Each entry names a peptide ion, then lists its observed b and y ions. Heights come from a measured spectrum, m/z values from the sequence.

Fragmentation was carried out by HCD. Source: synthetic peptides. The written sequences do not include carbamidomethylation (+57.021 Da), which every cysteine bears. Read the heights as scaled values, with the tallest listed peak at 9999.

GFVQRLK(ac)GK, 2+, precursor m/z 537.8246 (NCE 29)
147.113,1800 "y(1)"
204.134,7099 "y(2)"
205.097,5000 "b(2)"
304.166,1500 "b(3)"
374.240,2600 "y(3)"
386.245,1800 "y(6)++"
435.780,8798 "y(7)++"
487.324,1100 "y(4)"
509.314,2700 "y(8)++"
588.325,2400 "b(5)"
643.425,2400 "y(5)"
701.409,2600 "b(6)"
771.484,7402 "y(6)"
870.552,5497 "y(7)"
871.515,9999 "b(7)"
928.536,3798 "b(8)"

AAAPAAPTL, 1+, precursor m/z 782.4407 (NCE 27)
214.119,400 "b(3)"
233.150,500 "y(2)"
311.171,2900 "b(4)"
330.202,8500 "y(3)"
382.208,5800 "b(5)"
401.239,2300 "y(4)"
453.246,9999 "b(6)"
550.298,400 "b(7)"
569.329,7299 "y(6)"
640.366,1400 "y(7)"
651.346,300 "b(8)"

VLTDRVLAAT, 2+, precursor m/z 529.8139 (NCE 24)
120.066,8998 "y(1)"
191.103,7699 "y(2)"
213.160,9999 "b(2)"
262.140,1800 "y(3)"
314.207,600 "b(3)"
342.706,300 "b(6)++"
375.224,500 "y(4)"
399.248,800 "b(7)++"
423.738,300 "y(8)++"
434.766,3899 "b(8)++"
470.285,3701 "b(9)++"
480.280,300 "y(9)++"
585.336,400 "b(5)"
630.393,200 "y(6)"
684.404,800 "b(6)"
745.420,600 "y(7)"
797.488,3300 "b(7)"
846.468,7499 "y(8)"
868.525,5000 "b(8)"
939.562,3300 "b(9)"
959.552,500 "y(9)"

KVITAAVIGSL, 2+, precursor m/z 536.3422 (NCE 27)
132.102,3701 "y(1)"
219.134,4299 "y(2)"
228.171,200 "b(2)"
276.155,2800 "y(3)"
341.255,1000 "b(3)"
342.226,500 "b(7)++"
389.239,2500 "y(4)"
398.768,1200 "b(8)++"
427.279,1400 "b(9)++"
442.302,400 "b(4)"
470.795,400 "b(10)++"
488.308,500 "y(5)"
513.340,900 "b(5)"
559.345,300 "y(6)"
584.377,2099 "b(6)"
683.445,9999 "b(7)"
731.430,200 "y(8)"
796.529,6000 "b(8)"
853.551,3601 "b(9)"
940.583,2199 "b(10)"

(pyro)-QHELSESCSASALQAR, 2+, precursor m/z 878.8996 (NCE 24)
175.119,2500 "y(1)"
246.156,2300 "y(2)"
249.098,2199 "b(2)"
374.215,4299 "y(3)"
378.141,7402 "b(3)"
487.299,3300 "y(4)"
491.225,8598 "b(4)"
558.336,1899 "y(5)"
578.257,2300 "b(5)"
645.368,4299 "y(6)"
707.299,3701 "b(6)"
716.405,1600 "y(7)"
794.332,1899 "b(7)"
803.437,3999 "y(8)"
963.468,3200 "y(9)"
1050.500,8900 "y(10)"
1179.542,3899 "y(11)"
1266.574,9999 "y(12)"
1383.584,1899 "b(13)"
1508.701,1999 "y(14)"

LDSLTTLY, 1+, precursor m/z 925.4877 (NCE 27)
182.081,714 "y(1)"
229.118,2619 "b(2)"
295.165,5712 "y(2)"
316.150,9999 "b(3)"
429.234,5712 "b(4)"
497.261,2856 "y(4)"
530.282,6904 "b(5)"
610.345,476 "y(5)"
631.330,9047 "b(6)"
744.414,4760 "b(7)"

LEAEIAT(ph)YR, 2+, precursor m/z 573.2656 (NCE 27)
175.119,1100 "y(1)"
243.134,9999 "b(2)"
314.171,3200 "b(3)"
338.182,2199 "y(2)"
443.214,2700 "b(4)"
556.298,900 "b(5)"
590.233,2600 "y(4)"
703.317,2400 "y(5)"
832.360,1300 "y(6)"
903.397,9599 "y(7)"
1032.440,1100 "y(8)"

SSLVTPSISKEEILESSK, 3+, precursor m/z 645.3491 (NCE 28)
147.113,200 "y(1)"
175.071,1100 "b(2)"
234.145,300 "y(2)"
288.155,1500 "b(3)"
321.177,600 "y(3)"
387.224,600 "b(4)"
450.219,500 "y(4)"
488.271,300 "b(5)"
563.304,500 "y(5)"
575.304,200 "y(10)++"
631.846,200 "y(11)++"
675.362,700 "y(12)++"
676.388,300 "y(6)"
723.888,9101 "y(13)++"
774.412,9999 "y(14)++"
805.430,200 "y(7)"
823.946,5400 "y(15)++"
880.488,2800 "y(16)++"
924.004,300 "y(17)++"
934.473,500 "y(8)"
1062.568,300 "y(9)"
1149.600,1000 "y(10)"
1262.684,200 "y(11)"
1446.769,300 "y(13)"

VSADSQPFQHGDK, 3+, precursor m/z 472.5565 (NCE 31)
147.113,1100 "y(1)"
187.108,1300 "b(2)"
258.145,200 "b(3)"
319.161,900 "y(3)"
373.172,500 "b(4)"
414.704,1300 "y(7)++"
456.220,1300 "y(4)"
478.733,100 "y(8)++"
522.249,700 "y(9)++"
579.762,1000 "y(10)++"
584.279,600 "y(5)"
615.281,1100 "y(11)++"
658.797,2099 "y(12)++"
731.347,700 "y(6)"
828.400,9999 "y(7)"
956.458,100 "y(8)"
1043.490,500 "y(9)"
1158.517,300 "y(10)"

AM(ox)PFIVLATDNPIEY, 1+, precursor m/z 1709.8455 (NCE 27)
219.080,300 "b(2)"
311.124,200 "y(2)"
463.201,1400 "b(4)"
521.261,2900 "y(4)"
576.285,3701 "b(5)"
635.304,1000 "y(5)"
675.353,7499 "b(6)"
788.438,7997 "b(7)"
851.378,800 "y(7)"
859.475,9999 "b(8)"
922.415,2400 "y(8)"
960.522,3501 "b(9)"
1035.499,2700 "y(9)"
1075.549,3000 "b(10)"
1134.568,1200 "y(10)"
1189.592,6899 "b(11)"
1247.652,200 "y(11)"
1286.645,800 "b(12)"
1399.729,1200 "b(13)"
1491.773,1700 "y(13)"
1528.772,1899 "b(14)"

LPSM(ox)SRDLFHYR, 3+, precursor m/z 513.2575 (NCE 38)
175.119,8920 "y(1)"
211.144,1351 "b(2)"
238.124,1081 "y(3)++"
338.182,2162 "y(2)"
368.200,270 "y(5)++"
475.241,3513 "y(3)"
503.764,1351 "y(7)++"
547.281,2702 "y(8)++"
620.798,1892 "y(9)++"
622.310,2162 "y(4)"
664.314,9999 "y(10)++"
682.327,2162 "b(11)++"
712.841,5405 "y(11)++"
735.394,3784 "y(5)"
803.372,270 "b(7)"
850.421,1081 "y(6)"

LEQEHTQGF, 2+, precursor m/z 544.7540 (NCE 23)
166.086,3225 "y(1)"
223.108,7416 "y(2)"
243.134,9999 "b(2)"
351.166,645 "y(3)"
371.193,1290 "b(3)"
423.691,2258 "y(7)++"
433.704,2258 "b(7)++"
452.214,968 "y(4)"
462.215,3547 "b(8)++"
488.212,1290 "y(8)++"
500.235,645 "b(4)"
589.273,1290 "y(5)"
637.294,1290 "b(5)"
718.315,1936 "y(6)"
738.342,968 "b(6)"
846.374,9677 "y(7)"
866.400,5483 "b(7)"
923.422,2258 "b(8)"
975.417,2258 "y(8)"

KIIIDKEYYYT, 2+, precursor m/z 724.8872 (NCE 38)
120.066,4544 "y(1)"
242.186,7275 "b(2)"
283.129,9999 "y(2)"
355.270,8185 "b(3)"
468.354,2727 "b(4)"
491.214,1819 "y(7)++"
583.381,3637 "b(5)"
604.298,1819 "y(9)++"
711.476,909 "b(6)"
840.519,1819 "b(7)"
1003.582,1819 "b(8)"

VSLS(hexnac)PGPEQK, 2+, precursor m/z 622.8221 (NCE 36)
187.108,700 "b(2)"
275.171,400 "y(2)"
328.174,500 "y(6)++"
501.267,1600 "y(4)"
558.288,1000 "y(5)"
655.341,9999 "y(6)"